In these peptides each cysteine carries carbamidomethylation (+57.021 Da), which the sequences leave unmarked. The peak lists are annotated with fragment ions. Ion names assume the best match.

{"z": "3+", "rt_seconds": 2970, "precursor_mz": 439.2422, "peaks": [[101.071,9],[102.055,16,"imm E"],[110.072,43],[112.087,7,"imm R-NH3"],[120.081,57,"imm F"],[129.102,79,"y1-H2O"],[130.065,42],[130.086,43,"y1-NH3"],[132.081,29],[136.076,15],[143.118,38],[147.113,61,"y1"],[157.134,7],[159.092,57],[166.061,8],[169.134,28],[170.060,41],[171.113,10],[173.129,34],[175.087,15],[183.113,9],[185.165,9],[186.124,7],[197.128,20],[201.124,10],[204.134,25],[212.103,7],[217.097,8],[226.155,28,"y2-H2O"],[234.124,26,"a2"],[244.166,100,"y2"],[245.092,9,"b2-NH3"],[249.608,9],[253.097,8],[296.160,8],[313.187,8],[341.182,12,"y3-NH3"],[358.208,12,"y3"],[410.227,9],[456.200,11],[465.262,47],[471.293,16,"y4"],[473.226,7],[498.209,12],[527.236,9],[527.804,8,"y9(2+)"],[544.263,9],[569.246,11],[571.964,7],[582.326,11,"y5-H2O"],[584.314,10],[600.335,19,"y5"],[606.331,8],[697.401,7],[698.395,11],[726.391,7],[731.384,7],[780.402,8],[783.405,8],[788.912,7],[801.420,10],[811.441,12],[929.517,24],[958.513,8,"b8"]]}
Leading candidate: NFNRALELNPK, high, 99%
Theoretical neutral mass: 1314.7044 Da
Share of listed intensity explained: 41%
Protein: Protein O-mannosyl-transferase TMTC3 (Tmtc3, Q8BRH0)
Residues: 624-634

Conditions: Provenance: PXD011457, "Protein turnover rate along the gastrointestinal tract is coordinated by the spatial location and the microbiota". The sample is from Mus musculus. Conditions of this sample: fraction: SAX fraction pH 11. Protease: trypsin. Fragmentation was done with HCD.